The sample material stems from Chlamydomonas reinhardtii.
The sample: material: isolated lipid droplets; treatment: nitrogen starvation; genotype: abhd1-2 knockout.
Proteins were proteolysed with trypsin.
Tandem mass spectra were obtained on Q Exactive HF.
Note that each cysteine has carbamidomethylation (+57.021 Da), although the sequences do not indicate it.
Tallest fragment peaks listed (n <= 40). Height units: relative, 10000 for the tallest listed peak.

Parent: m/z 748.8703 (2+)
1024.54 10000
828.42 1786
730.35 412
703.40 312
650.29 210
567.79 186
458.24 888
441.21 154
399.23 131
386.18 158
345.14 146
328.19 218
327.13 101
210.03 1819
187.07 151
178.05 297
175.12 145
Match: GTGEQPVEQLPGER - high, 90%
Mods: none
Molecular formula: C62H101N19O24
Mass error: -0.4 ppm
Intensity explained: 79%
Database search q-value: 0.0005
From protein: RING-type domain-containing protein (CHLRE_03g185100v5, A0A2K3DY08)
Marked peaks:
1024.54 y9
828.42 y7
458.24 y4
567.79 y10-H2O^2
441.21 y4-NH3
187.07 int. GE
345.14 b4
175.12 y1
327.13 b4-H2O